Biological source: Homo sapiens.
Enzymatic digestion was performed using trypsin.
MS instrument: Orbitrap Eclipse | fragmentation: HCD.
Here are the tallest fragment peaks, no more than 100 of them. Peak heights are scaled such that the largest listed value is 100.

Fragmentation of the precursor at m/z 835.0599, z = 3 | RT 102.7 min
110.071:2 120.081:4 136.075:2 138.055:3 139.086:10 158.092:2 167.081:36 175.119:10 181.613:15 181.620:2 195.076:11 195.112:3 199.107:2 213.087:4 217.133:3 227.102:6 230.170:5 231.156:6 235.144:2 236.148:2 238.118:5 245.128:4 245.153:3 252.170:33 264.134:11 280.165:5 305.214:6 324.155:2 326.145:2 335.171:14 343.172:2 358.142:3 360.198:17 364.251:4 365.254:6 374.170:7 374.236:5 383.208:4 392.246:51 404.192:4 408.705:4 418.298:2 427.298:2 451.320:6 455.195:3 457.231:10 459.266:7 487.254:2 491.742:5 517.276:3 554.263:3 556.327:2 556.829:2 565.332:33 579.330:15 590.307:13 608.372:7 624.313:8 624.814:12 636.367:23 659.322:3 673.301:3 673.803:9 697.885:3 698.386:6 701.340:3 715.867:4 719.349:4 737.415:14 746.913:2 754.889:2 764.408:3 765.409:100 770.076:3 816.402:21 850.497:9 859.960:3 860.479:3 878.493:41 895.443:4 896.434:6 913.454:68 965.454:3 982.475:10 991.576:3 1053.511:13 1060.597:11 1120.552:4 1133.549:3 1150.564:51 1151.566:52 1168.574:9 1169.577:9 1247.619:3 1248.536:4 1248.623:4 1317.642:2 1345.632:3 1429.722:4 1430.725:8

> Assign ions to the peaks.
[(120.081, "immonium F"), (158.092, "y1-NH3"), (175.119, "y1"), (195.112, "int. PP"), (199.107, "int. PE-CO"), (217.133, "int. PF-CO"), (227.102, "int. PE"), (245.128, "int. PF"), (305.214, "whole tag"), (324.155, "int. PPE"), (343.172, "y3-NH3"), (358.142, "int. PEM"), (360.198, "y3"), (364.251, "a1"), (374.170, "int. PFE"), (392.246, "b1"), (408.705, "y7++"), (455.195, "int. PPEM"), (457.231, "y8++"), (459.266, "y4"), (487.254, "int. PFEI"), (491.742, "y9-H3PO4++"), (554.263, "int. PPEMV"), (590.307, "y5"), (608.372, "a3"), (624.313, "y12-H3PO4++"), (624.814, "y12-H3PO4++ isotope"), (636.367, "b3"), (673.301, "y12++"), (701.340, "y6-H2O"), (719.349, "y6"), (737.415, "a4"), (765.409, "b4"), (816.402, "y7"), (850.497, "a5"), (860.479, "b5-H2O"), (878.493, "b5"), (895.443, "y8-H2O"), (896.434, "y8-NH3"), (913.454, "y8"), (982.475, "y9-H3PO4"), (991.576, "b6"), (1053.511, "y10-H3PO4"), (1060.597, "b7-H3PO4"), (1150.564, "y11-H3PO4"), (1151.566, "y11-H3PO4 isotope"), (1247.619, "y12-H3PO4"), (1248.536, "y11"), (1248.623, "y12-H3PO4 isotope")]

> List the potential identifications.
(+304.21)-SPFEIIS(+79.97)PPAS(+79.97)PPEMVGQR
Confidence: confident, 99%
Runners-up: n/a

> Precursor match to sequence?
The mass error is -0.5 ppm, as the calculated m/z is 835.0603.

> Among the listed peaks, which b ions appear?
b1, b3, b4, b5 and b6.

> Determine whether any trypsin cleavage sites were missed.
None were missed.

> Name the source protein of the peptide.
Microtubule-associated protein 1A (MAP1A, P78559), residues 1791 to 1809.